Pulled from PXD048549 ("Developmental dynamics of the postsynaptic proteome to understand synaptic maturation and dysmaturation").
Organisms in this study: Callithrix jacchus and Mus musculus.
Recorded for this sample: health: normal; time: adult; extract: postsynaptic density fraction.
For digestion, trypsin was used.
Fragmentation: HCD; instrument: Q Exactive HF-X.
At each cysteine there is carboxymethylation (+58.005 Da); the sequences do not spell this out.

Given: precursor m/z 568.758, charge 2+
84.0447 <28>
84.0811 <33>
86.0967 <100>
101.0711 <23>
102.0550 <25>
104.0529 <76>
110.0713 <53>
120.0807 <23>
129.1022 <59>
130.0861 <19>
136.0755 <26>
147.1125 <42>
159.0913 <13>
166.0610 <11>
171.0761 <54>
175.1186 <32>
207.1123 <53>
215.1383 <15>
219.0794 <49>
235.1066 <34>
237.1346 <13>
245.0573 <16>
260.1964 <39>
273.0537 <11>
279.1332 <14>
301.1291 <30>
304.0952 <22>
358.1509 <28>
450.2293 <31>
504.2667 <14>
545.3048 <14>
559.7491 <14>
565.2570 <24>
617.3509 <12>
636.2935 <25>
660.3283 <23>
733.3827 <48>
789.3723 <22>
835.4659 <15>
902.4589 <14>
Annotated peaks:
immonium E-H2O	84.0447
immonium K-NH3	84.0811
immonium L/I	86.0967
a1	101.0711
immonium E	102.0550
y1-H2O	129.1022
y1-NH3	130.0861
y1	147.1125
y2	260.1964
b2-NH3	273.0537
y4	504.2667
parent-H2O++	559.7491
y5	617.3509
Plausible peptides:
- QCETLEDLK: 85%
Calculated monoisotopic mass: 1135.5067 Da
Measured neutral mass: 1135.501 Da
Cleavage: one end was not made by the enzyme
Order not shown by the fragments: Q1-T4, E6-D7